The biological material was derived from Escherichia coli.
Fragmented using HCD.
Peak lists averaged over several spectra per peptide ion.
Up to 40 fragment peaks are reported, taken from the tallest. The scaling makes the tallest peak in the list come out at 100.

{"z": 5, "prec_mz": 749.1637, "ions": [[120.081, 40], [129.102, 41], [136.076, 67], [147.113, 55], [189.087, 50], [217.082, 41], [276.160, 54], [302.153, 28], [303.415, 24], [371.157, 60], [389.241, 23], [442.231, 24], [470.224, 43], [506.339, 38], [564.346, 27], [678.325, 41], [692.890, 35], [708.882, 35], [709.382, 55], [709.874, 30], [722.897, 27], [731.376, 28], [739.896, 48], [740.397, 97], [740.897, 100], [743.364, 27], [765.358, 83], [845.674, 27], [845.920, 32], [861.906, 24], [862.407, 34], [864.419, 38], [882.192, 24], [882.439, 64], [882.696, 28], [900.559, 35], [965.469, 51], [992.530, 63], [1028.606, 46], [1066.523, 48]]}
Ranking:
1) SEFTNDSELYHGNRVPFVPRYGAGSSVN[Deamidated]GVIDTR - very low, 35%
2) SEFTN[Deamidated]DSELYHGNRVPFVPRYGAGSSVNGVIDTR - very low, 10%
3) SEFTNDSELYHGN[Deamidated]RVPFVPRYGAGSSVNGVIDTR - very low, 10%
Ion assignments, taking the likeliest candidate: 120.081 is immonium F | 136.076 is immonium Y | 189.087 is a2 | 217.082 is b2 | 276.160 is y2